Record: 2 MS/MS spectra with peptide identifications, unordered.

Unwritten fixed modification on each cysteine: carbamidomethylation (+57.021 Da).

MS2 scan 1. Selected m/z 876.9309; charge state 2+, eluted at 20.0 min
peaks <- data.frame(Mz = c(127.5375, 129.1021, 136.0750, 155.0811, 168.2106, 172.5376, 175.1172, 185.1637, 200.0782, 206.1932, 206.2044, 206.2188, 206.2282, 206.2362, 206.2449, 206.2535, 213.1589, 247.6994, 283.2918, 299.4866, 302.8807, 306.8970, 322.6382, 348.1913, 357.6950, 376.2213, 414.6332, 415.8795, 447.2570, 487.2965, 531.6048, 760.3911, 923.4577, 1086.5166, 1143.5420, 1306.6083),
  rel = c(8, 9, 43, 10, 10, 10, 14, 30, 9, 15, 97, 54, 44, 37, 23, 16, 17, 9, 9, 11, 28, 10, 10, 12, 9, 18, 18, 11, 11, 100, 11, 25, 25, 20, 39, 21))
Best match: VLYAYGYYTGDPSKR
Chance of being right: 0.99
Also possible: none found
Calculated mass: 1751.8519 Da | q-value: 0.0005 | Protein: Glutathione S-transferase 3, mitochondrial (Mgst3, Q9CPU4) | Location: 98-112 | Organism: Mus musculus
Identified fragments: 487.2965 -> y4, 136.0750 -> imm(Y), 1143.5420 -> y10, 185.1637 -> a2, 923.4577 -> y8, 760.3911 -> y7, 1306.6083 -> y11, 1086.5166 -> y9, 376.2213 -> b3, 213.1589 -> b2, 175.1172 -> y1, 348.1913 -> int(LYA), 447.2570 -> b4

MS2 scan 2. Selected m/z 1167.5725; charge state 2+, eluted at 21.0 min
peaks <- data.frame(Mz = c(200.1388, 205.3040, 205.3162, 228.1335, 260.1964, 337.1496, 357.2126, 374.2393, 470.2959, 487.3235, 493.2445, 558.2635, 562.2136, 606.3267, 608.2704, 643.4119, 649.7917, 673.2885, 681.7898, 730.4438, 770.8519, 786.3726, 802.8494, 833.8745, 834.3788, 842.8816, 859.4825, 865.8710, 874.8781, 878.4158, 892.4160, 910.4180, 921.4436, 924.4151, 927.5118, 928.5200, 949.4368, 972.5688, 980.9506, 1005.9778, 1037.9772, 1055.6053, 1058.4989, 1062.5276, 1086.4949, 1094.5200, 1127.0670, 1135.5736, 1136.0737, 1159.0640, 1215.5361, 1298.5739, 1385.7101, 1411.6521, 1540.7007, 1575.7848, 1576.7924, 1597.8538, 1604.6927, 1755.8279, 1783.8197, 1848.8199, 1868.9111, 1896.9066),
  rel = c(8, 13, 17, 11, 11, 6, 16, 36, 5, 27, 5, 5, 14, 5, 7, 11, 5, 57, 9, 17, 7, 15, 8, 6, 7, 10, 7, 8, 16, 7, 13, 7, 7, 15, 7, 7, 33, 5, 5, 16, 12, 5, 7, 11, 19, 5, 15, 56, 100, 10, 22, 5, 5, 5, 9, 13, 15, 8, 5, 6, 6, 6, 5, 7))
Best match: TREGNDLYHEM[Oxidation]IESGVINLK
Chance of being right: 0.99
Also possible: none found
Calculated mass: 2333.1322 Da | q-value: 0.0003 | Protein: ATP synthase F(1) complex catalytic subunit beta, mitochondrial (Atp5f1b, P56480) | Location: 240-259 | Organism: Mus musculus
Identified fragments: 1136.0737 -> parent-CH4SO²⁺ M+1, 673.2885 -> b6, 1135.5736 -> parent-CH4SO²⁺, 374.2393 -> y3, 949.4368 -> b8, 487.3235 -> y4, 1215.5361 -> b10, 1086.4949 -> b9, 730.4438 -> y7, 357.2126 -> y3-NH3, 874.8781 -> b15²⁺, 786.3726 -> b7, 924.4151 -> b16²⁺, 1037.9772 -> b18²⁺, 260.1964 -> y2, 228.1335 -> int(IN), 643.4119 -> y6, 1159.0640 -> parent-NH3²⁺, 681.7898 -> b11²⁺, 1540.7007 -> b13-CH4SO, 865.8710 -> b15-H2O²⁺, 200.1388 -> int(IN-CO), 802.8494 -> b13²⁺, 1597.8538 -> y14-CH4SO, 1896.9066 -> b17-CH4SO, 859.4825 -> y8, 921.4436 -> a8, 608.2704 -> b10²⁺, 1058.4989 -> a9, 1783.8197 -> b16-CH4SO, 1604.6927 -> b13, 1411.6521 -> b12-CH4SO, 1094.5200 -> b19²⁺, 972.5688 -> y9, 1055.6053 -> y10-CH4SO, 1298.5739 -> b11-CH4SO, 980.9506 -> b17²⁺, 470.2959 -> y4-NH3, 558.2635 -> b5, 1385.7101 -> y12

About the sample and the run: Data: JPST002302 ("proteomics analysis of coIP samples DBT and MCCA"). Sampled organism(s): Mus musculus. Digestion: trypsin. Data were collected with HCD fragmentation on Q Exactive.